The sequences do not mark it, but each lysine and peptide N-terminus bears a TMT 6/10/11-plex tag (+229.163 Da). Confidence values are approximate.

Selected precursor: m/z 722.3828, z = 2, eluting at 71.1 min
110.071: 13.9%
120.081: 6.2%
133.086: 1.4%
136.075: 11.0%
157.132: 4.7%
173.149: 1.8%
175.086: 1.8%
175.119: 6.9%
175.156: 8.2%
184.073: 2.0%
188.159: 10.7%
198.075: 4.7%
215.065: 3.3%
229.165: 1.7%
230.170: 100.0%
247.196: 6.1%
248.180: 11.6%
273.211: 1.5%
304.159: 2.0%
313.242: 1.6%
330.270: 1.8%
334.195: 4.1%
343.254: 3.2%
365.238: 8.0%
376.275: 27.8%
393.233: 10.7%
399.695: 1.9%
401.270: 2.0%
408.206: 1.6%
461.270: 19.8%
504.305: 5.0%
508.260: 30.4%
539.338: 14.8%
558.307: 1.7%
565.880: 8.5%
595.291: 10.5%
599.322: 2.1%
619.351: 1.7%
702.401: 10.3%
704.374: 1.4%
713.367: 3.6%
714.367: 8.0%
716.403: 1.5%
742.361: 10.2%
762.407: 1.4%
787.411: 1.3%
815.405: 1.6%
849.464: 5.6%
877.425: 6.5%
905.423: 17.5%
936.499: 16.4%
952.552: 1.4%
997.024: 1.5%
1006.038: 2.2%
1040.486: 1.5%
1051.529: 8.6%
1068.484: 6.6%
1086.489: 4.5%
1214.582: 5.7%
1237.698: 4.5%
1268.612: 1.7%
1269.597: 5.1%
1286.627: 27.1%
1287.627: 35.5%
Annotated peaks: y1 at 376.275, y2 at 539.338, y3 at 702.401, y4 at 849.464, y5 at 936.499, y6 at 1051.529, b1 at 393.233, b2 at 508.260, b3 at 595.291, b4 at 742.361, b5 at 905.423, b6 at 1068.484, a1 at 365.238, a4 at 714.367, a5 at 877.425, a6 at 1040.486, Imm-F at 120.081, Imm-Y at 136.075, cleaved tag at 230.170
Best hit: YDSFYYK
Confidence: 0.99
PTMs: only the fixed ones
Monoisotopic mass: 1442.7488 Da
Precursor mass error: +1.6 ppm
Explained intensity: 57%
Bond coverage: 6 of 6
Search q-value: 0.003
Protein match: Serine/threonine protein kinase (PF3D7_1443000, Q8IL41)
Protein positions: 840-846
Termini: one end was not made by the enzyme
Order taken from the database: none

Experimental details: The sample analysed here came from Plasmodium falciparum. Protein digestion was performed with trypsin.